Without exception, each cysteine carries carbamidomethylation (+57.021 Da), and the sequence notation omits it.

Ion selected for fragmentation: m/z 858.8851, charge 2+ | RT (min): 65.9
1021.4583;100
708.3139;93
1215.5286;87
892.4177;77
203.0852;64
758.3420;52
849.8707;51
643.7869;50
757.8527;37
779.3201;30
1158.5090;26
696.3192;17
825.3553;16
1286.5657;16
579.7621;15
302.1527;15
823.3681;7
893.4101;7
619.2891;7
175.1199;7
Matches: {"AMVEAGHEICSHGYR": "99%"}
Modified residues: only the fixed ones | Formula: C71H109N23O23S2 | Precursor mass error: +2.8 ppm | Intensity explained: 92% | Cleavages seen: 11 of 14 | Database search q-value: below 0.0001 | From protein: Allantoinase (puuE, Q88F13) | Neutral mass: 1715.756 Da | Stretches of unproven order: S11-Y14
Assigned peaks: 175.1199 [y1] | 203.0852 [b2] | 302.1527 [b3] | 579.7621 [y9++] | 619.2891 [y5] | 643.7869 [y11++] | 696.3192 [b7] | 708.3139 [y12++] | 757.8527 [y13++] | 779.3201 [y6] | 823.3681 [y14++] | 825.3553 [b8] | 849.8707 [prec-H2O++] | 892.4177 [y7] | 1021.4583 [y8] | 1158.5090 [y9] | 1215.5286 [y10] | 1286.5657 [y11]

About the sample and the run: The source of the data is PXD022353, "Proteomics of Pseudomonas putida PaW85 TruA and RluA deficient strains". Species: Pseudomonas putida KT2440. Sample details: strain: PaW85 (KT2440 isogenic); material: whole cells; genotype: rluA deletion; medium: M9 glucose + casamino acids; time: mid-log phase. The enzyme used for digestion was trypsin. Recorded on LTQ Orbitrap XL.